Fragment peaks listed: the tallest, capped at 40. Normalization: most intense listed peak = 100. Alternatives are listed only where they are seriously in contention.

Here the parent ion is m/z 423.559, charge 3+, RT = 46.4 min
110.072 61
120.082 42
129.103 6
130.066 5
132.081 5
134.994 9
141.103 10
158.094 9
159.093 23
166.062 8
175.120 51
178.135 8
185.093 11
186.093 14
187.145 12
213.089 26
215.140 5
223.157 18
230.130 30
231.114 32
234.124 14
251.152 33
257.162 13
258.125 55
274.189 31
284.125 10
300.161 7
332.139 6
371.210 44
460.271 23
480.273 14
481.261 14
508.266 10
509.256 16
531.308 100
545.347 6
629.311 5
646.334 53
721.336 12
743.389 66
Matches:
#1 QFLHPDAWVR	99%
PTMs: none
Theoretical neutral mass: 1267.6462 Da
From protein: Voltage-dependent calcium channel gamma-5 subunit (CACNG5, Q9UF02)
Residues the ladder does not order: Q1-H4
Labelled peaks: [(110.072, "imm(H)"), (120.082, "imm(F)"), (158.094, "y1-NH3+"), (159.093, "imm(W)"), (175.120, "y1+"), (185.093, "int. PD-CO"), (213.089, "int. PD"), (223.157, "int. LH-CO"), (251.152, "int. LH"), (257.162, "y2-NH3+"), (258.125, "b2-H2O+"), (274.189, "y2+"), (284.125, "int. PDA"), (371.210, "b3-H2O+"), (460.271, "y3+"), (508.266, "b4-H2O+"), (509.256, "b4-NH3+"), (531.308, "y4+"), (629.311, "y5-NH3+"), (646.334, "y5+"), (721.336, "b6-NH3+"), (743.389, "y6+")]

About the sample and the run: Taxonomy: Homo sapiens. Ion dissociation was performed by HCD.